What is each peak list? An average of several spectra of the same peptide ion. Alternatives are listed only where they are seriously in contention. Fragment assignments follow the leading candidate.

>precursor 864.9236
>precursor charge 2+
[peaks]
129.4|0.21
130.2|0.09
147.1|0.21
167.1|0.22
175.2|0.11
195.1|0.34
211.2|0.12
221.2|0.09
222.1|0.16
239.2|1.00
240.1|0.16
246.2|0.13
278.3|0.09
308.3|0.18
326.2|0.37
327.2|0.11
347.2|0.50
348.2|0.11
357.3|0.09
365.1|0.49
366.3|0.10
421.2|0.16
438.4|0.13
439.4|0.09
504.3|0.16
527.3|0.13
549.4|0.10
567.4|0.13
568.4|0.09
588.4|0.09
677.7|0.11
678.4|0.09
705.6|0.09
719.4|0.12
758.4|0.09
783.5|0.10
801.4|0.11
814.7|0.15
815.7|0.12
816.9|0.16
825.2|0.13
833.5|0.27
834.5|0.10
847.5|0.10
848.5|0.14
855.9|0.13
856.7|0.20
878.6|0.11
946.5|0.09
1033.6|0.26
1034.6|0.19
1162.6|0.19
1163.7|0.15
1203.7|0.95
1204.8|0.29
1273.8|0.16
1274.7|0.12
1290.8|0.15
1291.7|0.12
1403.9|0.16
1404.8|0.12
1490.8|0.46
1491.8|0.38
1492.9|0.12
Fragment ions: 147.1 is y1, 211.2 is a2, 221.2 is b2-H2O, 239.2 is b2, 246.2 is y2, 326.2 is b3, 357.3 is y3-H2O, 421.2 is b4-H2O, 504.3 is y4, 549.4 is b5-H2O or b10^2+, 567.4 is b5, 719.4 is y6, 783.5 is b7, 814.7 is y14^2+, 833.5 is y7, 834.5 is y7 iso1, 855.9 is precursor-H2O^2+, 878.6 is b8-H2O, 946.5 is y8, 1033.6 is y9, 1034.6 is y9 iso1, 1162.6 is y10, 1163.7 is y10 iso1, 1290.8 is y11, 1291.7 is y11 iso1, 1403.9 is y12, 1404.8 is y12 iso1, 1490.8 is y13, 1491.8 is y13 iso1
Plausible peptides:
1) THSLQESINSQEEVK: 0.99
Calculated monoisotopic mass: 1727.8326 Da

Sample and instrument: Organism: Zea mays. The fragments were produced by HCD. Fragment tolerance: 0.5 m/z.